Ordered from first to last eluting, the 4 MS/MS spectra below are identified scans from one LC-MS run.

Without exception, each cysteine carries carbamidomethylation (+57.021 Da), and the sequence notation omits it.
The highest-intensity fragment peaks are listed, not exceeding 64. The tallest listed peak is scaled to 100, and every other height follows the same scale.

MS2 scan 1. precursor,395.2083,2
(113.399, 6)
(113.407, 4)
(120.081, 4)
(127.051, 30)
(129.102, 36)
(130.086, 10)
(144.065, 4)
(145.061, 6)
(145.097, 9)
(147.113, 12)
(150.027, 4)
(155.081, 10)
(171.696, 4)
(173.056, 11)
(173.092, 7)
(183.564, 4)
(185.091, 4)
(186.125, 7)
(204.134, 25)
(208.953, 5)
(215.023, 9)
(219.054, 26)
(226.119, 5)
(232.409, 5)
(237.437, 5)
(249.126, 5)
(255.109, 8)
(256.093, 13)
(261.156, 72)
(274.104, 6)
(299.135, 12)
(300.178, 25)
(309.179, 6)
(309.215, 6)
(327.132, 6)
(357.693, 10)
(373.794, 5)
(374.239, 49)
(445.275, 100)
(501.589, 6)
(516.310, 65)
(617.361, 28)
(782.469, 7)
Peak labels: y1 = 147.113, y2 = 204.134, y3 = 261.156, y4 = 374.239, y5 = 445.275, y6 = 516.310, y7 = 617.361, b2 = 173.056, b3 = 274.104, y1-H2O = 129.102, y1-NH3 = 130.086, y2-H2O = 186.125, y7-H2O++ = 300.178, y8-H2O++ = 357.693, b3-H2O = 256.093, b4-H2O = 327.132, a2 = 145.061, int(TA-CO) = 145.097, int(TA-H2O) = 155.081, int(TA) = 173.092
ID: GDTAALGGK
Estimated probability: 0.99
Lower-ranked matches: -
Formula: C32H56N10O13 | Error: -1.0 ppm | Explained intensity: 74% | Protein match: Protein canopy homolog 3 (CNPY3, Q9BT09) | Location: 216-224

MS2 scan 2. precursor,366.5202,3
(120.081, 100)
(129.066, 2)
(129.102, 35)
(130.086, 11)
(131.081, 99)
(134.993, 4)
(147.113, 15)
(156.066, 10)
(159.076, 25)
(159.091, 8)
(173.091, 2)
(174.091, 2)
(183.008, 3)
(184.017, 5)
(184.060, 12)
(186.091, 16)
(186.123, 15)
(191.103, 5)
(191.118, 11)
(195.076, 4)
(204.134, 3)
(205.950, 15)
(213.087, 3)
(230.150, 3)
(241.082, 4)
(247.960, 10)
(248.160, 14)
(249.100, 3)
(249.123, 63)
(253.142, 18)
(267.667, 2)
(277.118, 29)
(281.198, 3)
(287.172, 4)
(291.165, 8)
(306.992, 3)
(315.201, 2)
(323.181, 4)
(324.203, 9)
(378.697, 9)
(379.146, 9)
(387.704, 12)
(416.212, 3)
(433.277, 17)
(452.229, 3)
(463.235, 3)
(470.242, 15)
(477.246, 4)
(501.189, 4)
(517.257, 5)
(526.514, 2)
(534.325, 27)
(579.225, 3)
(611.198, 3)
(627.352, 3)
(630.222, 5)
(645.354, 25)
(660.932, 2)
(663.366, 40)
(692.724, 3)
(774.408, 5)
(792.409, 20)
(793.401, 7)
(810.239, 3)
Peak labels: y1 = 147.113, y2 = 248.160, y4 = 433.277, y5 = 534.325, y5++ = 267.667, y6 = 663.366, y7 = 792.409, y8++ = 470.242, b2 = 159.076, y1-H2O = 129.102, y1-NH3 = 130.086, y2-H2O = 230.150, y6-H2O = 645.354, y6-H2O++ = 323.181, y7-H2O++ = 387.704, a2 = 131.081, int(GK) = 186.123, int(FE-CO) = 249.123, int(FE) = 277.118, int(TGK) = 287.172, int(ETGK) = 416.212, imm F = 120.081
ID: SAFEETGKTK
Estimated probability: 0.99
Lower-ranked matches: -
Formula: C47H76N12O18 | Error: -1.2 ppm | Explained intensity: 71% | Protein match: Protein canopy homolog 3 (CNPY3, Q9BT09) | Location: 61-70

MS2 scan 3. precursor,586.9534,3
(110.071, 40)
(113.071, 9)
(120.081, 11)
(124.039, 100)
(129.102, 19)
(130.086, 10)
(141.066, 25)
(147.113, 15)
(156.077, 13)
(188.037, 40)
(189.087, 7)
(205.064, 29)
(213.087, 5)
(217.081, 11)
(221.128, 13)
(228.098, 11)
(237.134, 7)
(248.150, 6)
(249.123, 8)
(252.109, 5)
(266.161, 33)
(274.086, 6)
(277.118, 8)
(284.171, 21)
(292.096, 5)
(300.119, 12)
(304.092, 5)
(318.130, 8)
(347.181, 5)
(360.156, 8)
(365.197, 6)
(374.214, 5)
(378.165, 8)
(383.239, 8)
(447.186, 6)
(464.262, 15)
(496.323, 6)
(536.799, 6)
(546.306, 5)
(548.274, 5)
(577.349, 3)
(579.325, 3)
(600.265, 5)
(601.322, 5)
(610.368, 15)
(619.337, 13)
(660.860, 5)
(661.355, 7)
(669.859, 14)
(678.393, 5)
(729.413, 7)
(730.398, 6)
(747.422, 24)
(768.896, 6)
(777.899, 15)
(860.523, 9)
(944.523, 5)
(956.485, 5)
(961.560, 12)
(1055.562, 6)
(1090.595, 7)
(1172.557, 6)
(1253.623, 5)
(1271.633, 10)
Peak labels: y1 = 147.113, y2 = 284.171, y3 = 383.239, y4 = 496.323, y5 = 610.368, y6 = 747.422, y6++ = 374.214, y8 = 961.560, y9 = 1090.595, y10++ = 619.337, y11++ = 669.859, y13++ = 777.899, b2 = 205.064, b3 = 292.096, y1-H2O = 129.102, y1-NH3 = 130.086, y2-H2O = 266.161, y6-NH3 = 730.398, y8-NH3 = 944.523, y9-H2O++ = 536.799, y11-H2O++ = 660.860, y13-H2O++ = 768.896, b2-CH4SO = 141.066, b3-CH4SO = 228.098, b3-H2O = 274.086, int(SET-H2O) = 300.119, int(SET) = 318.130, int(ETF-H2O) = 360.156, int(ETF) = 378.165, int(HNLV) = 464.262, imm H = 110.071, imm F = 120.081
ID: GM(ox)SETFETLHNLVHK
Estimated probability: 0.99
Lower-ranked matches: -
Formula: C76H119N21O25S | Error: -1.3 ppm | Explained intensity: 56% | Protein match: Protein canopy homolog 3 (CNPY3, Q9BT09) | Location: 125-139

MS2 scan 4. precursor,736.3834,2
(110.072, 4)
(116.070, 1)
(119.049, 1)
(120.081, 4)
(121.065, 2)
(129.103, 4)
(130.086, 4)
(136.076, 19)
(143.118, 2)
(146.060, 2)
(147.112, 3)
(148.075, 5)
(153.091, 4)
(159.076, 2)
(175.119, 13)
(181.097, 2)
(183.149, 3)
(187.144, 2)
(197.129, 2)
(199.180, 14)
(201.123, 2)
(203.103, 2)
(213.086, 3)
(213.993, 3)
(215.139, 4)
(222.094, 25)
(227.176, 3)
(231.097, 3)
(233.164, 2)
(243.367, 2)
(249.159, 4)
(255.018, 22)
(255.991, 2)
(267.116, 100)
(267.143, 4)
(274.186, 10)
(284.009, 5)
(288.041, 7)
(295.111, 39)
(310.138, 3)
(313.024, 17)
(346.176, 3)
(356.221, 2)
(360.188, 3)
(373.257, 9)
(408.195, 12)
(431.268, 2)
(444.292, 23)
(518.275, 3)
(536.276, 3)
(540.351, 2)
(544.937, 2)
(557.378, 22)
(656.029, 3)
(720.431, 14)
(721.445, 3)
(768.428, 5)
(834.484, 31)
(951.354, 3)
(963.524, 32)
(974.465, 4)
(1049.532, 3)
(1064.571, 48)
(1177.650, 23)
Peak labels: y1 = 175.119, y2 = 274.186, y3 = 373.257, y4 = 444.292, y5 = 557.378, y6 = 720.431, y7 = 834.484, y8 = 963.524, y9 = 1064.571, y10 = 1177.650, b2 = 295.111, b3 = 408.195, y5-NH3 = 540.351, a2 = 267.116, int(LT-CO) = 187.144, int(LT-H2O) = 197.129, int(TE-CO) = 203.103, int(TE-H2O) = 213.086, int(LT) = 215.139, int(TE) = 231.097, imm Y = 136.076
ID: MYLTENYIAVVR
Estimated probability: 0.99
Lower-ranked matches: -
Formula: C67H106N16O19S | Error: -1.2 ppm | Explained intensity: 68% | Protein match: SLIT and NTRK-like protein 5 (SLITRK5, O94991) | Location: 414-425

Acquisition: The sample under study is from Homo sapiens. Protein cleavage by trypsin. Which fragmentation method? HCD.